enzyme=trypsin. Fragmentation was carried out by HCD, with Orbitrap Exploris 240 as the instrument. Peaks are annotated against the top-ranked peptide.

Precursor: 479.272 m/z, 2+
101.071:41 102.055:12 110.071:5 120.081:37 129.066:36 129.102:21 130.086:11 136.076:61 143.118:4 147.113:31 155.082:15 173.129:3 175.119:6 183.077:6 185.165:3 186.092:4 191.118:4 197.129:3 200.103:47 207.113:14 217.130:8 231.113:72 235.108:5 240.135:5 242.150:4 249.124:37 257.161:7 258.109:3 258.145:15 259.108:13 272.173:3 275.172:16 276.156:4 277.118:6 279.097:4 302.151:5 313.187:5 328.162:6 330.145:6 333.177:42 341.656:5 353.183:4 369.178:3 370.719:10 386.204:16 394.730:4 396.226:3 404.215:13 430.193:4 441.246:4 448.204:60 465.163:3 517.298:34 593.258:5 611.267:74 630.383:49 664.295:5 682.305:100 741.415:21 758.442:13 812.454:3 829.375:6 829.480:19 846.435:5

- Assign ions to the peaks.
  101.07 = a2 | 102.06 = Imm-E | 129.07 = b2 | 129.10 = y1-H2O | 130.09 = y1-NH3 | 147.11 = y1 | 200.10 = b3 | 257.16 = y2-H2O | 258.15 = y2-NH3 | 275.17 = y2 | 313.19 = internal AQI | 328.16 = b4 | 370.72 = y6-H2O 2+ | 386.20 = y3-H2O | 404.22 = y3 | 441.25 = b5 | 517.30 = y4 | 630.38 = y5 | 741.42 = y6-NH3 | 758.44 = y6 | 812.45 = y7-NH3 | 829.48 = y7

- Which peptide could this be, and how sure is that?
  1. GAAQILEQK (confidence 0.99)

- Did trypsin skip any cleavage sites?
  Zero missed sites.

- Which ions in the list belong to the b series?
  b2, b3, b4 and b5.

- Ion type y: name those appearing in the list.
  y1, y2, y3, y4, y5, y6 and y7.

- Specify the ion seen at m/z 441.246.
  m/z 441.246 corresponds to b5, i.e. the first 5 residues (GAAQI), charge 1+.